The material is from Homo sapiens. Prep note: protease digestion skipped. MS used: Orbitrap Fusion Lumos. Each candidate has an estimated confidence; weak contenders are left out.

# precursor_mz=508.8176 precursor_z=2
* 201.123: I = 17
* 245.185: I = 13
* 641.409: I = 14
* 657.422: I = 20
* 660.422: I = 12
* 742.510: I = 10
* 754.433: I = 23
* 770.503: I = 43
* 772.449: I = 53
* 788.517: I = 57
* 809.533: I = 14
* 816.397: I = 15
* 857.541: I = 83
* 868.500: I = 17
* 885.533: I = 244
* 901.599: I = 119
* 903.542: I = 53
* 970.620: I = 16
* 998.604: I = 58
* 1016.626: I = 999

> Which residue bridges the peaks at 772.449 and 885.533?
Observed difference: 113.084. Matching residue: leucine or isoleucine (L/I). Residue mass: 113.084.

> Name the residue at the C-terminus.
L/I (leucine or isoleucine).

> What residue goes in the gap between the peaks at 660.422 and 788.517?
It works out to 128.095, which fits lysine (K) (residue mass 128.095).

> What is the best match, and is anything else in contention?
DLKRKMIL
Conf.: 0.99

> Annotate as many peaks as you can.
201.123 → a2
245.185 → y2
641.409 → b5
660.422 → y5
754.433 → b6-H2O
772.449 → b6
788.517 → y6
857.541 → a7
868.500 → b7-NH3
885.533 → b7
901.599 → y7
1016.626 → precursor